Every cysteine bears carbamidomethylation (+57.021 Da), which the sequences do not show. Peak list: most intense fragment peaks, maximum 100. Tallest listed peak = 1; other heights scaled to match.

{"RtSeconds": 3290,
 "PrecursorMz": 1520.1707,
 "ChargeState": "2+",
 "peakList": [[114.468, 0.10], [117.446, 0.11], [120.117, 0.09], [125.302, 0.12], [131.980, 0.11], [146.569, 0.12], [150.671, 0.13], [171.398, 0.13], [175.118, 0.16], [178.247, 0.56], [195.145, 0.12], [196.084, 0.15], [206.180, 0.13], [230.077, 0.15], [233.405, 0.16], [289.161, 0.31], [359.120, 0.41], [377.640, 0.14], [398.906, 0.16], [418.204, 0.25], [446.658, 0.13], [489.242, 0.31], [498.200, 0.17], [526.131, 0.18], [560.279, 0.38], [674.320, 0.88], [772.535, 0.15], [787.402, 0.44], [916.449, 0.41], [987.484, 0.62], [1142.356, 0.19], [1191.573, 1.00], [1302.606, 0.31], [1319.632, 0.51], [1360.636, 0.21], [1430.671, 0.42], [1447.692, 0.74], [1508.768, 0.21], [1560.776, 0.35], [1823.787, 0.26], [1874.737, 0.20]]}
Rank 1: DNEVNDMMATMNLIQQGFAEINAAENR
Conf.: 90%
Monoisotopic mass: 3038.3532 Da | Share of listed intensity explained: 65% | Backbone bonds with an ion: 15 of 26 | Measured neutral mass: 3038.327 Da
Peak assignments:
175.118 → y1
289.161 → y2
418.204 → y3
489.242 → y4
560.279 → y5
674.320 → y6
787.402 → y7
916.449 → y8
987.484 → y9
1191.573 → y11
1319.632 → y12
1447.692 → y13
1560.776 → y14
230.077 → b2
359.120 → b3
1302.606 → y12-NH3
1430.671 → y13-NH3

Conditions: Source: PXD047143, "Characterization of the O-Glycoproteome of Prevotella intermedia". The sample comes from Prevotella intermedia ATCC 25611 = DSM 20706. Cells lysed and fractionated; SDS-PAGE into 12 gel segments, in-gel trypsin digestion; Dionex UHPLC with Orbitrap Fusion Lumos, FAIMS, HCD/CID/ETD/EThcD. Sample conditions: strain: ATCC 25611. The peptides result from digestion with trypsin. Mass spectrometer: Orbitrap Fusion Lumos.